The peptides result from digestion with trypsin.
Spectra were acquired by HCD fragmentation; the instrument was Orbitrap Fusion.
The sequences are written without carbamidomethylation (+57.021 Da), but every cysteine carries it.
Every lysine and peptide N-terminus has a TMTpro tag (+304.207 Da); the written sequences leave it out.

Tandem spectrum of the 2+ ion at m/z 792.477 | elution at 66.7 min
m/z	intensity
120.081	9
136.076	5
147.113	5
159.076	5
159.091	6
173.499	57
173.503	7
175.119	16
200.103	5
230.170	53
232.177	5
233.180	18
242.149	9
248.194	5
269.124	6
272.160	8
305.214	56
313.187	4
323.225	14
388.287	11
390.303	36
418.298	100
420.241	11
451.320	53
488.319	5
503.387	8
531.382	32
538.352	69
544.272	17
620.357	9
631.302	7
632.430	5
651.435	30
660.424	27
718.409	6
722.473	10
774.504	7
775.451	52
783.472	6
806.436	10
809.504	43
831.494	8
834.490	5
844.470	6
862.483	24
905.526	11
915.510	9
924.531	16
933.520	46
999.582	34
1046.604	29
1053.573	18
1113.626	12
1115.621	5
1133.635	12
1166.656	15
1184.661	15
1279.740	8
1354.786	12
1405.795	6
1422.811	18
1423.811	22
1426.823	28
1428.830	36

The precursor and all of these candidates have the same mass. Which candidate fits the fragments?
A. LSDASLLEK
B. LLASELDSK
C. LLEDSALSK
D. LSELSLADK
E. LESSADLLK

The peptide is LLEDSALSK (C). Ion types: b and y; matched: 5 for A, 8 for B, 16 for C, 5 for D and 4 for E.

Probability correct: 99%
Fragment assignments:
mz,ion
159.076,internal SA
272.160,internal SAL
305.214,whole tag
390.303,a1
418.298,b1
451.320,y1
503.387,a2
531.382,b2
538.352,y2
632.430,a3
651.435,y3
660.424,b3
722.473,y4
775.451,b4
783.472,precursor-H2O 2+
809.504,y5
834.490,a5
844.470,b5-H2O
862.483,b5
905.526,a6
915.510,b6-H2O
924.531,y6
933.520,b6
1046.604,b7
1053.573,y7
1115.621,b8-H2O
1133.635,b8
1166.656,y8